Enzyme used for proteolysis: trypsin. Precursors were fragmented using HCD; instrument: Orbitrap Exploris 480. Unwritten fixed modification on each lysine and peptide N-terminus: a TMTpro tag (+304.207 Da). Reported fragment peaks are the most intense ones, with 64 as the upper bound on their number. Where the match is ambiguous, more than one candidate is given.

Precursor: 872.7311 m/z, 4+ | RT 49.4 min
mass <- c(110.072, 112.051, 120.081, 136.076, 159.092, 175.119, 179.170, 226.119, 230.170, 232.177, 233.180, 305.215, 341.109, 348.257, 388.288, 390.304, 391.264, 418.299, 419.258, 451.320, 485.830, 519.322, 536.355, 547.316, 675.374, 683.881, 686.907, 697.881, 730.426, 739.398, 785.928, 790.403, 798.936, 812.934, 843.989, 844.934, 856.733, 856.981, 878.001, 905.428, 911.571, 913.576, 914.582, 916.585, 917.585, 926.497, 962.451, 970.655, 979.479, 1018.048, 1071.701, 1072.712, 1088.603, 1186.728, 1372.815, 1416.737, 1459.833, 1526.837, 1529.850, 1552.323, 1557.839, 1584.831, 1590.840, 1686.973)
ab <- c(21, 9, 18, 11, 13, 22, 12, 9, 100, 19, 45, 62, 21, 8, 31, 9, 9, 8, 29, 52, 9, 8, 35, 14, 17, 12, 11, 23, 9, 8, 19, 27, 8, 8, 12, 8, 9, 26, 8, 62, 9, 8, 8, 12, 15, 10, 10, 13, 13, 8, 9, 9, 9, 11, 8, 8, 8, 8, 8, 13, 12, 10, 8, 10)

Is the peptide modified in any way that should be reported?
Yes. To be listed: oxidation on M8.

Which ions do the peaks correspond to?
- 120.081: Imm-F
- 159.092: Imm-W
- 305.215: whole tag
- 391.264: a1
- 419.258: b1
- 451.320: y1
- 485.830: y3 2+
- 519.322: a2
- 536.355: y4 2+
- 547.316: b2
- 675.374: b3
- 686.907: y6 2+
- 697.881: b7 2+
- 730.426: y7 2+
- 790.403: b4
- 843.989: y10 2+
- 844.934: b9 2+
- 856.733: prec-CH4SO 4+
- 856.981: prec-CH4SO 4+ iso1
- 905.428: b5
- 962.451: b6
- 970.655: y3
- 1071.701: y4
- 1072.712: y4 iso1
- 1186.728: y5
- 1372.815: y6
- 1459.833: y7
- 1686.973: y10

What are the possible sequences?
NQQDDGKM(+15.99)FIGGLSWDTSKK
Estimated probability: 99%

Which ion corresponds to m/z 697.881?
The ion at m/z 697.881 is b7 2+, corresponding to the first 7 residues (NQQDDGK), charge 2+.

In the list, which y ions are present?
y1, y3, y4, y5, y6, y7 and y10.

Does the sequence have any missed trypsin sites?
The sequence shows 2: after K7 and K19.

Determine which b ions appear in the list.
b1, b2, b3, b4, b5, b6, b7 and b9.